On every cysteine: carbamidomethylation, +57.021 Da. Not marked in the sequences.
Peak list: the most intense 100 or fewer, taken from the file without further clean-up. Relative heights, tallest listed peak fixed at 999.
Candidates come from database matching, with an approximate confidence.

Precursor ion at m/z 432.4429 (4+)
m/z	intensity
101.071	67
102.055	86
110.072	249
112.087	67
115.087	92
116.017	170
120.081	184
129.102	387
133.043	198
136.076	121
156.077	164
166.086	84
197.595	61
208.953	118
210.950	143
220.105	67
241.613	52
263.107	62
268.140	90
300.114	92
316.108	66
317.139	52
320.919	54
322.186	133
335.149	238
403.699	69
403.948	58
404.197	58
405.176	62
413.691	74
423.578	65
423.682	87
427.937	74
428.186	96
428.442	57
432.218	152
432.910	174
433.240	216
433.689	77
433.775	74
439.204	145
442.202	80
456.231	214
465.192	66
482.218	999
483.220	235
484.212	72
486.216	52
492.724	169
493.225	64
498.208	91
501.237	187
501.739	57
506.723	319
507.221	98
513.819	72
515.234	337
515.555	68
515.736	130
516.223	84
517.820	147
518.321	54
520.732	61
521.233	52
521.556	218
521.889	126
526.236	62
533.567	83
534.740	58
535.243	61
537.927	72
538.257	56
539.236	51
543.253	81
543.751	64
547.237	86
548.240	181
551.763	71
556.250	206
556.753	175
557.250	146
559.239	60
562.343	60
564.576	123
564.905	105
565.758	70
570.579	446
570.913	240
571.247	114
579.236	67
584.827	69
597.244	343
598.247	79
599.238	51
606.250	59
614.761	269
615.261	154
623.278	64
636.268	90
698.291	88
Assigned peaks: 482.218 [y3]; 597.244 [y4]; 515.234 [b9^2]; 506.723 [b9-NH3^2]; 614.761 [b11-NH3^2]; 335.149 [b6-H2O^2]; 483.220 [y3 iso1]; 456.231 [b4]; 556.250 [y9^2]; 133.043 [Imm-C(cam)]; 120.081 [Imm-F]; 556.753 [y9^2 iso1]; 615.261 [b11-NH3^2 iso1]; 557.250 [y9^2 iso2]; 439.204 [b4-NH3]; 322.186 [y2]; 515.736 [b9^2 iso1]; 507.221 [b9-NH3^2 iso1]; 428.186 [precursor-NH3^4]; 268.140 [b2-NH3]; 636.268 [y10^2]; 698.291 [y5]; 102.055 [Imm-E]; 166.086 [y1]; 533.567 [y13^3]; 442.202 [b8-NH3^2]; 598.247 [y4 iso1]; 427.937 [precursor-H2O^4]; 413.691 [b7-NH3^2]; 565.758 [b10^2]; 101.071 [a1]; 579.236 [y4-H2O]; 112.087 [Imm-R-NH3]; 220.105 [b4-NH3^2]; 465.192 [y3-NH3]; 623.278 [b11^2]; 520.732 [y8^2]; 317.139 [int. CR]; 521.233 [y8^2 iso1]; 241.613 [y3^2]; 599.238 [b5-NH3]
Shortlist:
- QRGNCARGETDCRF, 99%
Molecular formula: C66H107N27O24S2; Error: +0.1 ppm; Explained intensity: 49%; Bond coverage: 9 of 13; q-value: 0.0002; Taxon: Homo sapiens; Stretches of unproven order: R2-N4, R7-E9

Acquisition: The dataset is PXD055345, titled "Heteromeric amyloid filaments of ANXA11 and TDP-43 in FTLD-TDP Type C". Source species: Homo sapiens. Sample details: material: prefrontal cortex, sarkosyl-insoluble filament extract; clinical group: FTLD-TDP type C; extract: sarkosyl-insoluble, chymotrypsin digest; fraction: 1. Digestion was done with chymotrypsin. Fragmentation: HCD; instrument: Q Exactive Plus.